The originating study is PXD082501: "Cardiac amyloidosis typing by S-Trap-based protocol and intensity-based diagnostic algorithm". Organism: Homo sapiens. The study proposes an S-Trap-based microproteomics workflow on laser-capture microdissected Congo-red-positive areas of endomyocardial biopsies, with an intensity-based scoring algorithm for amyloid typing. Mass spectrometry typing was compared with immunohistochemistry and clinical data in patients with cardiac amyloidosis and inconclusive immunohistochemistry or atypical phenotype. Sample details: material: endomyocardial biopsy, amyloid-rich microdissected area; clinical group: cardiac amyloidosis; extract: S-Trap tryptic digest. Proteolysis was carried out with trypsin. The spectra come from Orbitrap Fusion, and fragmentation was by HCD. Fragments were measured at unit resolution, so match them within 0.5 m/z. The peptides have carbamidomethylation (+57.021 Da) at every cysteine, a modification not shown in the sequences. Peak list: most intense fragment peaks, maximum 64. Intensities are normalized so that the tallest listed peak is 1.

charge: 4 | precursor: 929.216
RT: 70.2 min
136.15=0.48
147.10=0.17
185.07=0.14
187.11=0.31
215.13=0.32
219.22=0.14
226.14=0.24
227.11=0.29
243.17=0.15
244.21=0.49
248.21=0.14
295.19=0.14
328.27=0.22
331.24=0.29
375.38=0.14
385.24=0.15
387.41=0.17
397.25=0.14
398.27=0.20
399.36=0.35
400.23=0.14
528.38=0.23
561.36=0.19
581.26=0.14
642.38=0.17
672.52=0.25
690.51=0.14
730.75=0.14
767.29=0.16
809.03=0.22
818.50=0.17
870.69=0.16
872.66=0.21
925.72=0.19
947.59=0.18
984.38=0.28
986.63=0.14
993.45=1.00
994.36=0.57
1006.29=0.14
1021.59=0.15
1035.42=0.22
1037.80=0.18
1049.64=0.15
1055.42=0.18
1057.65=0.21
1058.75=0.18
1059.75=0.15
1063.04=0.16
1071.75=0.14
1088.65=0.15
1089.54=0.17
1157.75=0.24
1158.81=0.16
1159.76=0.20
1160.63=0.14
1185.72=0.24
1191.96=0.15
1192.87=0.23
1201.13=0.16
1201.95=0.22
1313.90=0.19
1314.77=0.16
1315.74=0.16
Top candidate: TLLAEPEGNYPQSSIEPPMHSYLTSVAEEVLSPK, confident
Calculated monoisotopic mass: 3712.8182 Da | Matched intensity: 42% | Bonds covered: 16 of 33 | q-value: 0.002 | Protein: Titin (TTN, Q8WZ42) | Measured neutral mass: 3712.835 Da
Matched peaks:
993.45  y18^2+
244.21  y2
136.15  Imm-Y
399.36  b4
215.13  b2
187.11  a2
331.24  y3
672.52  y6
1157.75  y21^2+
1185.72  b11
528.38  b5
328.27  b3
1057.65  y19^2+
872.66  y8
1159.76  y11
1313.90  y24^2+
147.10  y1
1201.13  y22^2+
1088.65  b10
1160.63  y11 13C